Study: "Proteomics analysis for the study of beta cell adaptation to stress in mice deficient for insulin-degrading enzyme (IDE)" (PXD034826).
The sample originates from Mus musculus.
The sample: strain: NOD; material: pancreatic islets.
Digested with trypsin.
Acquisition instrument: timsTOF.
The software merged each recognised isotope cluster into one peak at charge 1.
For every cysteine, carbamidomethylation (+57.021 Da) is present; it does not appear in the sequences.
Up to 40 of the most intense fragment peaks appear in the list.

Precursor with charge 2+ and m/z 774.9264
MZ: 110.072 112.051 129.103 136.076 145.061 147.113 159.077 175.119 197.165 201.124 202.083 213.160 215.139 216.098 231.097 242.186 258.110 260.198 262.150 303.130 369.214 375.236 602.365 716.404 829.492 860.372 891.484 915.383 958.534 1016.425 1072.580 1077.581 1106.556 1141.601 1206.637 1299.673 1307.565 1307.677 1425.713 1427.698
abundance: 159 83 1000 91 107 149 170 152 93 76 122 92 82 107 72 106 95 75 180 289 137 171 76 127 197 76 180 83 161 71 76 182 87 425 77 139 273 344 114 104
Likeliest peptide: KITESVTETAQTIK
Assignment confidence: 90%
PTMs: none; Calculated monoisotopic mass: 1547.8407 Da; Mass error: -1.6 ppm; Intensity explained: 33%; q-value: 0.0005; Protein match: Synapse-associated protein 1 (Syap1, Q9D5V6); Protein positions: 85-98; Observed mass: 1547.838 Da
Assigned peaks: 147.11: y1, 260.20: y2, 891.48: y8, 1077.58: y10, 1206.64: y11, 1307.68: y12, 242.19: b2, 129.10: y1-H2O